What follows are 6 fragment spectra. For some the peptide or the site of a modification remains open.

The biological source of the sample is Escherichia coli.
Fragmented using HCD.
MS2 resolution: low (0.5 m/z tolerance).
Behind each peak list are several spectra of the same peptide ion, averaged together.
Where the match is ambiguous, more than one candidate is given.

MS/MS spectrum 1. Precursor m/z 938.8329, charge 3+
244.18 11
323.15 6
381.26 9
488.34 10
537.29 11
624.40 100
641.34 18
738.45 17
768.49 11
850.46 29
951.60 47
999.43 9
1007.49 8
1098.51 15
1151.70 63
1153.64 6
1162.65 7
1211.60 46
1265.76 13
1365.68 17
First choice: GEPAEFPVNGVIPGWIEALTL[Label:13C(6)]MPVGSK
P(correct): 0.60
Fragment assignments: y11 at 1151.70 | y9 at 951.60 | y16-H2O++ at 850.46 | y5++ at 244.18

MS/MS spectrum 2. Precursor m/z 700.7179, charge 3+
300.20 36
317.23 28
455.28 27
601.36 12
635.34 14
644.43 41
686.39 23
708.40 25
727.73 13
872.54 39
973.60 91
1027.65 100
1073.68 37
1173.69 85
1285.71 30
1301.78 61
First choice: IDAQGGSGIQTVTDLHQL[Label:13C(6)]LK
P(correct): 0.90
Modified residues: a heavy SILAC label on L18
Fragment assignments: y8 at 973.60 | y10 at 1173.69 | y11 at 1301.78 | y5 at 644.43 | y7 at 872.54 | b3 at 300.20 | b10-H2O++ at 455.28 | y12++ at 708.40 | b8 at 686.39 | y13-H2O++ at 727.73 | a7 or y17+++ at 601.36

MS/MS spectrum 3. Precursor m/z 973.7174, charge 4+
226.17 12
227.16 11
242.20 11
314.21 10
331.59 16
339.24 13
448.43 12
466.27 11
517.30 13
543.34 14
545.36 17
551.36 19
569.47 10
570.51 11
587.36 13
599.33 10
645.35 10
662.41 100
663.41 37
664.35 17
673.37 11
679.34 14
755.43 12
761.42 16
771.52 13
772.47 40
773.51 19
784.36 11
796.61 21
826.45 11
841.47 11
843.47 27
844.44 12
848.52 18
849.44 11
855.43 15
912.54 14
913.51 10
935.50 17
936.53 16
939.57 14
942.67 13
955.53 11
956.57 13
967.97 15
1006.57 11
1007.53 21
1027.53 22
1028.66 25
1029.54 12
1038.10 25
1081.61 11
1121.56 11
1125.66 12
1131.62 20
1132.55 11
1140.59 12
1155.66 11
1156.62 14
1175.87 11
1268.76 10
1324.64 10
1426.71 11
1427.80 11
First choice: KTL[Label:13C(6)]VYC[Carbamidomethyl]SEGSPEGFNPQLFTSGTTYDASSVPLYNR
P(correct): 0.90
Modified residues: a heavy SILAC label on L3 and carbamidomethylation on C6
Fragment assignments: y5 at 662.41 | y14++ at 772.47 | y5 isotope at 663.41 | b9-NH3 at 1027.53 | b18++ at 1007.53 | b10 or b20++ at 1131.62 | y7 at 848.52 | y8 at 935.50 | y6 at 761.42 | b12++ at 679.34 | b6 at 771.52 | b4 at 448.43 | y7 isotope at 849.44 | y10 at 1121.56 | y9 at 1006.57 | b7-NH3 at 841.47 | y5-NH3 at 645.35

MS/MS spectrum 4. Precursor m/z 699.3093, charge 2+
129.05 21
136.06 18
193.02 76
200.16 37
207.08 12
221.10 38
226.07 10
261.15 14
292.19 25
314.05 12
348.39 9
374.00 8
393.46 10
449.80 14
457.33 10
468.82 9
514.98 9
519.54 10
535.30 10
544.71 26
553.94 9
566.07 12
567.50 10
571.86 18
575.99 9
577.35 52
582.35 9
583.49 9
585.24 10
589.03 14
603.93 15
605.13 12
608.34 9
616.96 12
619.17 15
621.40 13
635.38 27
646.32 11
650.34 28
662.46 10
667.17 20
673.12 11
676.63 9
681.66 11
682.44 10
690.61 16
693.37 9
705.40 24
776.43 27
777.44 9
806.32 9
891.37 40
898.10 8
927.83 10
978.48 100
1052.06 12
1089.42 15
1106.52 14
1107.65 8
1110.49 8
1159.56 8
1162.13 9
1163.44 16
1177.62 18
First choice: GYAQSDAQGQMNK
P(correct): 0.99
Modified residues: none
Fragment assignments: y9 at 978.48 | a2 at 193.02 | y5 at 577.35 | y8 at 891.37 | b2 at 221.10 | y7 at 776.43 | b3 at 292.19 | y6 at 705.40 | y1-H2O at 129.05 | imm Y at 136.06 | y11 at 1177.62 | parent-H2O++ at 690.61 | y10 at 1106.52 | y2 at 261.15 | y10++ at 553.94 | b7 at 693.37 | y7 isotope at 777.44 | y10 isotope at 1107.65 | y11-H2O at 1159.56

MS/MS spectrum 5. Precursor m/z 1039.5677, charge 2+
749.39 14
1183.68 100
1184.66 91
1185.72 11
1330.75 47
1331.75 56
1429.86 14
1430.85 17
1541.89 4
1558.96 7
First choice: Q[Gln->pyro-Glu]IPAQQVFPGAQGLLEGLTK
P(correct): 0.60
Fragment assignments: y12 at 1183.68 | y12 isotope at 1184.66 | y13 at 1330.75 | y14 at 1429.86

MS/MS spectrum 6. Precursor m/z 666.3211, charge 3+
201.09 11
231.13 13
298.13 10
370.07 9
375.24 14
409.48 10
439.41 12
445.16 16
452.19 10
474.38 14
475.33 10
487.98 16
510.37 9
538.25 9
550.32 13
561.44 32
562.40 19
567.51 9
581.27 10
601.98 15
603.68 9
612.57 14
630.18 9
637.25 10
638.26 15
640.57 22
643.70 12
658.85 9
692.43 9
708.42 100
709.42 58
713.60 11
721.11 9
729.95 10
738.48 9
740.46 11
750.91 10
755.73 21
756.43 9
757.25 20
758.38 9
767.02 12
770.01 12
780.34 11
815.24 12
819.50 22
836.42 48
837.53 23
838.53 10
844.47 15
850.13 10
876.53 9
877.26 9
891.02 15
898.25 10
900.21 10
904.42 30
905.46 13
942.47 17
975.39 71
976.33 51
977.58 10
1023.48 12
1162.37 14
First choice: C[Carbamidomethyl]FHPASGFAWQFSVLSR
P(correct): 0.99
Modified residues: carbamidomethylation on C1
Fragment assignments: y6 at 708.42 | b9 at 975.39 | y6 isotope at 709.42 | b9 isotope at 976.33 | y7 at 836.42 | y5 at 561.44 | b8 at 904.42 | y7 isotope at 837.53 | b7 at 757.25 | b3 at 445.16 | y3 at 375.24 | y4 at 474.38 | b8 isotope at 905.46 | b10++ at 581.27 | b7 isotope at 758.38